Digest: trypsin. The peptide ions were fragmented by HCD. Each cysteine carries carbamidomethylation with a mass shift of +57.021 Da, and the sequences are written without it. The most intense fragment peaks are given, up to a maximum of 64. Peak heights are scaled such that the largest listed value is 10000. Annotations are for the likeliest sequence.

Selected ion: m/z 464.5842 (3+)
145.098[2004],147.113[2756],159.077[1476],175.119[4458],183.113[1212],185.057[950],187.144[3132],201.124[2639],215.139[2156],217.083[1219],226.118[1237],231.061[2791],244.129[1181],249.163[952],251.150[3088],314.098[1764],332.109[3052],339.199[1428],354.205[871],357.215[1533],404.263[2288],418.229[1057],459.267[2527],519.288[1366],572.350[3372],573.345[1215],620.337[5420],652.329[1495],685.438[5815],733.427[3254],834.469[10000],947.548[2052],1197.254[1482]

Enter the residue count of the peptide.
Length: 12 residues.

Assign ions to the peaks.
- 175.119: y1
- 404.263: y3
- 519.288: y4
- 620.337: y5
- 733.427: y6
- 834.469: y7
- 947.548: y8
- 201.124: a2
- 314.098: internal DDT-H2O
- 332.109: internal DDT

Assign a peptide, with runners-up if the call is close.
IDDTITITDTKR, probability 99%
Probably co-isolated: DKLINIGR/2 at m/z 464.78, with b2 244.129, b3 357.215, y4 459.267, y5 572.350, y6 685.438